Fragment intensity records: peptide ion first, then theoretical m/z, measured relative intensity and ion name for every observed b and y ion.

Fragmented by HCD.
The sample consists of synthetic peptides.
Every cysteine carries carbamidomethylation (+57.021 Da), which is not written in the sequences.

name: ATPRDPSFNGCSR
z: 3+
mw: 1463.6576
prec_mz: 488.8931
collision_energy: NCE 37
# m/z (Th)	I(rel)	ion
646.794	9999	y11++
593.246	4321	y5+
479.203	3335	y4+
924.399	3300	y8+
175.119	2727	y1+
173.092	1880	b2+
740.314	1589	y6+
262.151	1234	y2+
725.358	1153	b7+
541.273	857	b5+
422.182	616	y3+
827.346	558	y7+
1039.426	453	y9+
872.426	416	b8+
598.267	259	y10++
270.145	243	b3+
462.703	206	y8++

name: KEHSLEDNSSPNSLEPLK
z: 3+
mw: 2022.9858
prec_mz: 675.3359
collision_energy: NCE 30
# m/z (Th)	I(rel)	ion
897.504	9999	y8+
449.256	7670	y8++
357.250	3923	y3+
520.736	2795	b9++
147.113	2273	y1+
800.451	1937	y7+
564.252	1867	b10++
686.408	1861	y6+
477.220	1839	b8++
1127.496	1647	b10+
984.536	1271	y9+
420.198	1186	b7++
839.389	1051	b7+
953.432	925	b8+
395.204	707	b3+
492.772	706	y9++
486.292	659	y4+
1040.464	655	b9+
724.362	651	b6+
258.145	553	b2+
362.685	522	b6++
834.379	503	b15++
599.376	484	y5+
595.320	479	b5+
1071.568	472	y10+
260.197	443	y2+
482.236	374	b4+
1300.638	278	y12+

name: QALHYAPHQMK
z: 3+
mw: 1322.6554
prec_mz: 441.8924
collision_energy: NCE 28
# m/z (Th)	I(rel)	ion
640.324	9999	y5+
320.665	6323	y5++
506.245	6152	y8++
136.075	5449	immonium Y
543.271	3506	y4+
147.113	3039	y1+
437.716	2654	y7++
406.212	2534	y3+
874.424	2379	y7+
711.361	2091	y6+
598.306	1959	y10++
459.733	1792	b8++
562.787	1438	y9++
278.153	1124	y2+
200.103	981	b2+
450.246	913	b4+
356.184	843	y6++
613.309	460	b5+
272.139	413	y4++
342.677	319	b6++
307.158	309	b5++
684.346	252	b6+

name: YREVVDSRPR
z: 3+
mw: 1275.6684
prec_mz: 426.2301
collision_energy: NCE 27
# m/z (Th)	I(rel)	ion
258.156	9999	y4++
762.378	3405	b6+
272.172	252	y2+
548.283	204	b4+
479.259	180	y8++
449.214	78	b3+
175.119	74	y1+
503.259	63	b8++
414.738	62	y7++
630.332	57	y5+
647.351	55	b5+
320.172	45	b2+
551.786	45	b9++
315.670	23	y5++
274.645	20	b4++
365.204	18	y6++
214.640	18	y3++
381.693	15	b6++

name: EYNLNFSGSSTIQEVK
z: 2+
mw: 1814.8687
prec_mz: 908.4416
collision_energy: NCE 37
# m/z (Th)	I(rel)	ion
1035.532	9999	y10+
293.113	8837	b2+
407.156	8407	b3+
503.282	7519	y4+
246.181	5903	y2+
147.113	5366	y1+
948.500	4336	y9+
1296.643	3215	y12+
616.366	2995	y5+
1182.600	2986	y11+
520.240	2905	b4+
375.224	2873	y3+
804.446	2710	y7+
717.414	2168	y6+
891.478	1914	y8+

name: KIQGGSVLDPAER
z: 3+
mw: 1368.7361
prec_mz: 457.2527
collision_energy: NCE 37
# m/z (Th)	I(rel)	ion
472.246	9999	y9++
472.251	9999	y4+
236.629	2103	y4++
375.199	1996	y3+
175.119	1874	y1+
670.388	1239	b7+
571.320	1024	b6+
587.278	900	y5+
304.162	448	y2+
700.362	350	y6+
370.245	302	b3+
484.288	163	b5+
242.186	115	b2+
898.499	65	b9+
427.266	65	b4+
783.472	56	b8+

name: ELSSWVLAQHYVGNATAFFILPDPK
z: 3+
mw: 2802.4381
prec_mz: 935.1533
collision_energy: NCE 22
# m/z (Th)	I(rel)	ion
456.245	9999	y4+
976.550	8178	y8+
244.166	6757	y2+
1390.737	5849	y13+
829.482	5732	y7+
1148.635	5522	y10+
1047.587	5454	y9+
1051.557	5126	y19++
682.413	4992	y6+
569.329	4631	y5+
828.412	3603	b15++
995.015	3508	y18++
1281.163	3420	y23++
1101.091	3220	y20++
914.455	3098	b17++
878.936	2971	b16++
1174.607	2873	b21++
657.828	2180	b11++
987.989	2168	b18++
1061.523	2096	b19++
792.894	2049	b14++
702.346	2036	b6+
895.467	2025	y16++
243.134	2024	b2+
1413.716	1936	b12+
1237.647	1775	y22++
815.430	1088	b7+
707.362	1052	b12++
1118.065	807	b20++
417.198	800	b4+
735.872	716	b13++
330.166	561	b3+
147.113	461	y1+

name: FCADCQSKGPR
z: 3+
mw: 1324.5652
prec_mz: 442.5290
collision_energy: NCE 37
# m/z (Th)	I(rel)	ion
329.193	9999	y3+
165.100	9106	y3++
544.320	9018	y5+
175.119	7333	y1+
832.409	4692	y7+
672.379	4533	y6+
416.708	4531	y7++
947.436	4287	y8+
457.288	3579	y4+
509.740	2861	y9++
474.222	2641	y8++
272.172	2531	y2+
589.756	876	y10++
308.106	696	b2+
1018.473	564	y9+

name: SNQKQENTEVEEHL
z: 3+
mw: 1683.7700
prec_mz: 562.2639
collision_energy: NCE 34
# m/z (Th)	I(rel)	ion
626.314	9999	y5+
269.161	9315	y2+
527.246	6225	y4+
202.082	4575	b2+
398.203	3930	y3+
755.357	3249	y6+
856.405	2132	y7+
715.337	1549	b6+
586.294	1476	b5+
132.102	1282	y1+
330.141	1175	b3+
829.380	1117	b7+
678.326	964	y11++
465.717	812	b8++
970.448	702	y8+
458.236	607	b4+
313.661	567	y5++
415.194	551	b7++
1099.490	476	y9+
358.172	342	b6++
742.355	242	y12++
1227.549	238	y10+
799.376	226	y13++
1059.470	137	b9+

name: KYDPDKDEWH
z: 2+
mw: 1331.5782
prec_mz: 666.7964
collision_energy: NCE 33
# m/z (Th)	I(rel)	ion
156.077	9999	y1+
926.400	3303	y7+
407.193	2127	b3+
342.156	1454	y2+
463.704	987	y7++
714.321	696	y5+
1041.427	657	y8+
292.166	635	b2+
1177.516	634	b9+
586.226	624	y4+
471.199	596	y3+
1204.491	491	y9+
991.437	446	b8+
619.272	439	b5+
829.348	357	y6+
521.217	322	y8++
602.749	248	y9++
862.394	179	b7+

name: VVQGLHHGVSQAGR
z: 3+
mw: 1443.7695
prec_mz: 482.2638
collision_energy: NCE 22
# m/z (Th)	I(rel)	ion
623.824	9999	y12++
559.794	4226	y11++
199.144	2389	b2+
673.358	2162	y13++
674.358	742	y7+
327.203	563	b3+
518.268	551	y5+
474.742	474	y9++
464.262	329	b9++
531.284	274	y10++
635.836	253	b13++
414.727	229	b8++
406.212	224	y8++
811.417	215	y8+
386.217	111	b7++
507.778	79	b10++
384.224	73	b4+

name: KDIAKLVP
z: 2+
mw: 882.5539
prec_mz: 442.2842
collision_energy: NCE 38
# m/z (Th)	I(rel)	ion
116.071	9999	y1+
428.250	1377	b4+
556.345	1291	b5+
244.129	1047	b2+
357.213	1044	b3+
669.429	926	b6+
215.139	634	y2+
768.498	369	b7+
335.218	271	b6++
384.753	85	b7++

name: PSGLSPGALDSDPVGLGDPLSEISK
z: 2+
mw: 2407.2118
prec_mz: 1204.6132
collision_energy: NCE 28
# m/z (Th)	I(rel)	ion
773.440	9999	y7+
1311.715	8910	y13+
1097.511	8363	b12+
984.002	7934	y20++
1115.594	5141	y11+
442.230	4606	b5+
895.452	3349	b10+
1635.786	2590	b18+
234.145	2588	y2+
667.341	2422	b8+
1027.518	2412	y21++
563.304	2197	y5+
945.489	2145	y9+
355.198	2093	b4+
347.229	1971	y3+
780.425	1798	b9+
242.114	1766	b3+
982.484	1629	b11+
1293.632	1621	b14+